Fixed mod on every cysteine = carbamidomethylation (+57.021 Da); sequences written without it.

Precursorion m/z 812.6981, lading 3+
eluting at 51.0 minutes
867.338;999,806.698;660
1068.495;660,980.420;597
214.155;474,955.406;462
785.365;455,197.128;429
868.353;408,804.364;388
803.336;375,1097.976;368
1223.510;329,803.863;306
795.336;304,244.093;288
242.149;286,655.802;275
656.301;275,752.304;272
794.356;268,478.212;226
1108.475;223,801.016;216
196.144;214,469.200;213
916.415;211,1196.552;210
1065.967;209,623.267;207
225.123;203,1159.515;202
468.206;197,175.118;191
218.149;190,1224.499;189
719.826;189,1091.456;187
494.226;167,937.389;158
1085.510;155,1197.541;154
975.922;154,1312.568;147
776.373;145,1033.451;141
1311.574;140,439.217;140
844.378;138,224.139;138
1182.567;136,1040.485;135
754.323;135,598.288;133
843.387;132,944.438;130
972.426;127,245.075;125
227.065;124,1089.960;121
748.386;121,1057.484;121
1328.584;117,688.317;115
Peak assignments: y7 (867.338), precursor-H2O+++ (806.698), b9-NH3 (1068.495), y8 (980.420), a2 (214.155), b8-NH3 (955.406), b13++ (785.365), y7-CH4SO (803.336), y18++ (1097.976), y10 (1223.510), int(QD) (244.093), b2 (242.149), b11-H2O++ (655.802), b11-NH3++ (656.301), y6 (752.304), b8-NH3++ (478.212), y9 (1108.475), b4-NH3 (469.200), y8-CH4SO (916.415), b10-NH3 (1196.552), y18-CH4SO++ (1065.967), y5 (623.267), b2-NH3 (225.123), b4-H2O (468.206), y2 (218.149), b12-H2O++ (719.826), y9-NH3 (1091.456), y4 (494.226), b9 (1085.510), y16++ (975.922), b11-NH3 13C (1312.568), b13-H2O++ (776.373), y17++ (1033.451), b11-NH3 (1311.574), b2-H2O (224.139), b6-NH3 (754.323), b10-H2O++ (598.288), a8 (944.438), b8 (972.426), int(ED) (245.075), int(ED-H2O) (227.065), b11 (1328.584)
Rank 1: QLEDERNSLQDQLDEEM[+15.9949]EAK (confidence 99%)
Modified residues: oxidation on M17
Elemental formula: C97H158N28O43S
Monoisotopic mass: 2435.0758 Da
Precursor mass error: -1.4 ppm
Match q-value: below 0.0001
From protein: Myosin-11 (Myh11, O08638)
Precursor neutral mass: 2435.072 Da
Stretches of unproven order: Q1-L2, E5-S8, M17-E18, A19-K20

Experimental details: Biological source: Mus musculus. Experimental condition: strain: C57BL/6; material: jejunum enterocytes. The proteins had been digested by trypsin. Fragmentation method: HCD.